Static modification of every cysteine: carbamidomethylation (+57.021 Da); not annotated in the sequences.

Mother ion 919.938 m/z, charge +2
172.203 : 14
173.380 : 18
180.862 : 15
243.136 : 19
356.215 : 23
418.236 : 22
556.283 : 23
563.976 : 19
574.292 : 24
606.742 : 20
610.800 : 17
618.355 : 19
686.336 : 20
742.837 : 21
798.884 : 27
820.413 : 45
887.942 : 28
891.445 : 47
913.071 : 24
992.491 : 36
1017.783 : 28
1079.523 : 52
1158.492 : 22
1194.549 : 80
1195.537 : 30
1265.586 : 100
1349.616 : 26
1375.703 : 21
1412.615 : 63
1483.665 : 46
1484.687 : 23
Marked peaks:
418.236 y4
618.355 y6 +TV
820.413 y8 +SN(deam)
891.445 y9 +A
992.491 y10 +T
1079.523 y11 +S
1194.549 y12 +D
1265.586 y13 +A
1412.615 y14 +M(ox)
1483.665 y15 +A
798.884 y16(2+) +L
243.136 b2 +EI
356.215 b3 +L
574.292 b5 +AM(ox)
556.283 b5-H2O
887.942 parent-CH4SO(2+)
Match: EILAM(ox)ADSTASN(deam)TVEAAK, probability 95%
Modified residues: oxidation on M5 and deamidation on N12 | Molecular formula: C75H127N19O32S | Calculated mass: 1837.8615 Da | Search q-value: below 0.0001 | From protein: Cell wall synthesis protein Wag31 (FEAC_18950, A0A0D8FTG4) | Location: 150-167 | Order not shown by the fragments: E1-I2, S11-N12, T13-V14, E15-K18

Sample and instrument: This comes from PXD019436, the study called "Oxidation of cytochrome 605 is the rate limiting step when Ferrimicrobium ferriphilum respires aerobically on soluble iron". Source organism: Ferrimicrobium acidiphilum DSM 19497. Experimental condition: strain: DSM 19497; material: cells. Peptides were produced with trypsin as the protease. How were the spectra acquired? On Orbitrap Fusion, using HCD.